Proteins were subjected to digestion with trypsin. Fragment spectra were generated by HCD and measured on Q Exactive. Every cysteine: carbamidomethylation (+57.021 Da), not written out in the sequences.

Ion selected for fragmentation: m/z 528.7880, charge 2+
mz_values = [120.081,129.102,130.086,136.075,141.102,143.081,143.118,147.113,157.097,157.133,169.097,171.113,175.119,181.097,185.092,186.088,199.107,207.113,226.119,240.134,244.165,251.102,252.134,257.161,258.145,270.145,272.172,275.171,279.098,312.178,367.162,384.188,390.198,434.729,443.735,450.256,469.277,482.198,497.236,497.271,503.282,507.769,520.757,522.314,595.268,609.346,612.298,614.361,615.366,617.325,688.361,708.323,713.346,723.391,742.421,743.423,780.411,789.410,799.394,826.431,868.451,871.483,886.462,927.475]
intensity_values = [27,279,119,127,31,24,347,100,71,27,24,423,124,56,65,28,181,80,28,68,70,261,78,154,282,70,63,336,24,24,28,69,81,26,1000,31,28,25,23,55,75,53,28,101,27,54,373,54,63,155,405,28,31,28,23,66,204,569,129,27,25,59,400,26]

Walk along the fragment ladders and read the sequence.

The 2+ precursor at m/z 528.7880 corresponds to a neutral mass of 1055.561 Da.

For the y series, read from the C-terminus and start from water plus a proton (19.018):
y1 147.113: +128.095 = K
y2 275.171: +128.058 = Q
y3 390.198: +115.027 = D
y4 503.282: +113.084 = L/I
y5 617.325: +114.043 = N
y6 688.361: +71.036 = A
y7 789.410: +101.049 = T
y8 886.462: +97.052 = P
Final y -> MH+: 170.11 = a gap that may be A + V, or G + L/I (this step gives no order)

Putting the steps together: [170.11 Da]PTANLDQK. This is not a full sequence. Read L as L or I.

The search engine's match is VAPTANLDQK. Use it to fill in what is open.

The gap of 170.11 is VA, calculated 170.106.
The whole peptide comes to 1055.561 Da, against 1055.561 measured.

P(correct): 0.99
Peak labels: [(129.102, "y1-H2O"), (130.086, "y1-NH3"), (141.102, "int(AP-CO)"), (143.118, "a2"), (147.113, "y1"), (169.097, "int(AP)"), (171.113, "b2"), (181.097, "int(PT-H2O)"), (186.088, "int(AN)"), (199.107, "int(PT)"), (252.134, "int(APT-H2O)"), (257.161, "y2-H2O"), (258.145, "y2-NH3"), (270.145, "int(APT)"), (275.171, "y2"), (384.188, "int(PTAN)"), (390.198, "y3"), (434.729, "y8-H2O 2+"), (443.735, "y8 2+"), (497.271, "int(PTANL)"), (503.282, "y4"), (612.298, "int(PTANLD)"), (617.325, "y5"), (688.361, "y6"), (789.410, "y7"), (868.451, "y8-H2O"), (886.462, "y8")]